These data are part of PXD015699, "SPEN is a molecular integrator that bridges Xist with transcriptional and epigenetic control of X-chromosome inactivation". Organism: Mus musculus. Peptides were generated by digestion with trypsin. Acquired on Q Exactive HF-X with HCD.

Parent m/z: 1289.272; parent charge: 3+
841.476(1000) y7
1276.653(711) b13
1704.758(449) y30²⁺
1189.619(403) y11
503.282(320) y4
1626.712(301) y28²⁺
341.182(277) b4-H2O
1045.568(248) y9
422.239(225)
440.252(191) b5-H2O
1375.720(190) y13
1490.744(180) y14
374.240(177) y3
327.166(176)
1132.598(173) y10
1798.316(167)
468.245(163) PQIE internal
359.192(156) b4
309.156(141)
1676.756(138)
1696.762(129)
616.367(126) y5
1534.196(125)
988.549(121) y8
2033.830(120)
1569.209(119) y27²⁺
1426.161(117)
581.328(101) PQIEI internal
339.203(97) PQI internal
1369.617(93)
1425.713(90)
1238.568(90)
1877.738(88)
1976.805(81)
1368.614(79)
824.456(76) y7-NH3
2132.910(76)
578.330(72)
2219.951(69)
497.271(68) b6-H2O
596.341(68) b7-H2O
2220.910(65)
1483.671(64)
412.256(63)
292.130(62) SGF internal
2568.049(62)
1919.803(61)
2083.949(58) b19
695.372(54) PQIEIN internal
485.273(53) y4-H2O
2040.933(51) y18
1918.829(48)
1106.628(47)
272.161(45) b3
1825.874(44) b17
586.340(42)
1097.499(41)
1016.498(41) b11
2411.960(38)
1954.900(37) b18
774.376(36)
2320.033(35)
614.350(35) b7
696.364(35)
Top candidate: GTISVGVDATDLFDRYDEEYEDVSGSGFPQIEINK
ID confidence: confident, 99%
Mods: none; Elemental formula: C169H253N41O63; Share of listed intensity explained: 70%; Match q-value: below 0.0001; Source protein: DnaJ homolog subfamily C member 11 (Dnajc11, Q5U458); Species: Mus musculus; Neutral mass: 3864.794 Da; Order taken from the database: G1-I3, G6-V7, A9-D11, L12-F13, D14-D17, Y20-E21, V23-S24, P29-Q30, I33-K35